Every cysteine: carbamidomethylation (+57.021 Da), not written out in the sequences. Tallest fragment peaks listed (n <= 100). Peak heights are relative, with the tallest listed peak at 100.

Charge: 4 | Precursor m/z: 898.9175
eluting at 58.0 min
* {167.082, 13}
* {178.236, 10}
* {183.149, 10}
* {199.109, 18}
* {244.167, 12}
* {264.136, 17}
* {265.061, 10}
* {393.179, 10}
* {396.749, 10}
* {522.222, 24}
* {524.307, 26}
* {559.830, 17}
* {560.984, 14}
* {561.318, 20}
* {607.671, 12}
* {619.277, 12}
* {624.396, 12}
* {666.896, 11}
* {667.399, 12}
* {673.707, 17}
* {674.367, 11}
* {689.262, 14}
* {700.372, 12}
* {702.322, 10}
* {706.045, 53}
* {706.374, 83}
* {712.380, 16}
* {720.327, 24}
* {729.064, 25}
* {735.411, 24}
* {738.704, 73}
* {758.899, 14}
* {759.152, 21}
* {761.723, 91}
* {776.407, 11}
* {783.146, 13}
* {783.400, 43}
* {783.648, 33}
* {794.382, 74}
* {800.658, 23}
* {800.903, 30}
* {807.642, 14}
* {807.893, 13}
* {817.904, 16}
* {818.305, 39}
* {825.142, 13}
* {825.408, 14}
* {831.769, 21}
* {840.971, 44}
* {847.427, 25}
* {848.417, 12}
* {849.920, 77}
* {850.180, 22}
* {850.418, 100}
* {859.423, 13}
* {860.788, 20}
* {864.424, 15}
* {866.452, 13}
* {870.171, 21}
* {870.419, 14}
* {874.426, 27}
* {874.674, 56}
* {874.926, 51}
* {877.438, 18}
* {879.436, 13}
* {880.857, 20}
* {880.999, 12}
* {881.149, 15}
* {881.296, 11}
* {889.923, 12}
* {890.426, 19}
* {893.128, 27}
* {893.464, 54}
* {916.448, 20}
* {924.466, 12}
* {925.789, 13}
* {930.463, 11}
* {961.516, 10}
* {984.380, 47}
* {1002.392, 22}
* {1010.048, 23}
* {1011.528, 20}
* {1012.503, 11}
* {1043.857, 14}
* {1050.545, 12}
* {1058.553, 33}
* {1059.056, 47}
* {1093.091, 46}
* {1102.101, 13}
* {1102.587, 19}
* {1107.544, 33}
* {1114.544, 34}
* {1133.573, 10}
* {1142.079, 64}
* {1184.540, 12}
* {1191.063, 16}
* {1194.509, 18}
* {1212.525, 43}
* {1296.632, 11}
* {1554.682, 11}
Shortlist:
#1 TPS(+79.97)PPEEPSPLPS(+79.97)PTAS(+79.97)PNHTLAPASPAPVRPR (more likely than not)
Measured neutral mass: 3591.641 Da
Peak assignments: 199.109 = b2 | 396.749 = y7^2 | 524.307 = y10^2 | 559.830 = y11^2 | 560.984 = y16^3 | 561.318 = y16^3+i | 624.396 = y5 | 666.896 = y13^2 | 667.399 = y13^2+i | 689.262 = b6 | 706.374 = y20^3 | 720.327 = b7-H3PO4 | 735.411 = y14^2 | 794.382 = y22^3 | 807.642 = y30^4 | 807.893 = y30^4+i | 818.305 = b7 | 840.971 = y16^2 | 864.424 = y24^3 | 874.426 = precursor-H3PO4^4 | 874.674 = precursor-H3PO4^4+i | 874.926 = precursor-H3PO4^4+2i | 924.466 = y17^2 | 925.789 = y26^3 | 961.516 = y19-H3PO4^2 | 984.380 = b9-H2O | 1002.392 = b9 | 1010.048 = y20-H3PO4^2 | 1050.545 = y20-NH3^2 | 1059.056 = y20^2 | 1114.544 = b11-H3PO4 | 1142.079 = y22-H3PO4^2 | 1191.063 = y22^2 | 1194.509 = b11-H2O | 1212.525 = b11

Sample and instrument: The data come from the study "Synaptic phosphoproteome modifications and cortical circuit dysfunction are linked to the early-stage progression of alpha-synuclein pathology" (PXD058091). The sample comes from Mus musculus. Experimental condition: strain: C57; material: sensorimotor cortex homogenate; treatment: alpha-synuclein preformed fibrils; time: 3 months post-injection; extract: phosphopeptide enrichment (PolyMAC). Digestion enzyme: trypsin. The peptide ions were fragmented by HCD; the mass spectrometer was Orbitrap Fusion Lumos.